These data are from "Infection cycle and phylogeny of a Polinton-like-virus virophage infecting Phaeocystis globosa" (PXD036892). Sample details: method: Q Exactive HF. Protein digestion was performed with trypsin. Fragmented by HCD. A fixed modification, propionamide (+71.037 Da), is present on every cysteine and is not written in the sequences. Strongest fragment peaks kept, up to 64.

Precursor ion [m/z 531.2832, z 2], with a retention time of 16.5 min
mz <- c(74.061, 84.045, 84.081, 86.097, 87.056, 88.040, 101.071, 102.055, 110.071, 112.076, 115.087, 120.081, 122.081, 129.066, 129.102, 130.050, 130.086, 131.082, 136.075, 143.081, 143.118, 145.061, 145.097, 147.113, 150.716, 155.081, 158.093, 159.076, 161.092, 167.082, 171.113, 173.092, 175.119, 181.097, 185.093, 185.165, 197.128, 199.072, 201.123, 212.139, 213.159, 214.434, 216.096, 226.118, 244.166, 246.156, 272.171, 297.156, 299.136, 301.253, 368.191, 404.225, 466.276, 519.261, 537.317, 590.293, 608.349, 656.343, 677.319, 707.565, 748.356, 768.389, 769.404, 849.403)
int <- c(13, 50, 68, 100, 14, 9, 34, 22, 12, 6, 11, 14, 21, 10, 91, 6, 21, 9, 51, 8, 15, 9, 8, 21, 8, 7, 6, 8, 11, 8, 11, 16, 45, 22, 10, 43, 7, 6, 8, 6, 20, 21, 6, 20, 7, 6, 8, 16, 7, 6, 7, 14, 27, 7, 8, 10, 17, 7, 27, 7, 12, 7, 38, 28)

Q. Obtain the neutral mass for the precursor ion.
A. 1060.552 Da, which is the difference m/z − 1.00728 multiplied by 2.

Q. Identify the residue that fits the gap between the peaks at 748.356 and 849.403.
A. Peak-to-peak difference 101.047; matches threonine (T), residue mass 101.048.

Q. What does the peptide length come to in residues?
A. Residue count: 11.

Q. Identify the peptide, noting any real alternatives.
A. LVTASADGTAR [99%]

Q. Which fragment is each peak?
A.
| m/z | ion |
|---|---|
| 74.06 | Imm-T |
| 86.10 | Imm-L/I |
| 88.04 | Imm-D |
| 158.09 | y1-NH3 |
| 175.12 | y1 |
| 185.17 | a2 |
| 213.16 | b2 |
| 246.16 | y2 |
| 404.23 | y4 |
| 590.29 | y6 |
| 677.32 | y7 |
| 748.36 | y8 |
| 849.40 | y9 |

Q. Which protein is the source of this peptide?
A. Dynein assembly factor with WD repeat domains 1 (PANT1444_LOCUS16686, A0A7S0F400, Phaeocystis antarctica), residues 336 to 346.

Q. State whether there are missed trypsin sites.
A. Missed cleavages: none.

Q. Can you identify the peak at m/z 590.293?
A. Assignment for m/z 590.293: y6, i.e. the last 6 residues (ADGTAR), charge 1+.

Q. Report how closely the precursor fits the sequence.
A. By calculation the m/z is 531.2829, which means an error of +0.5 ppm.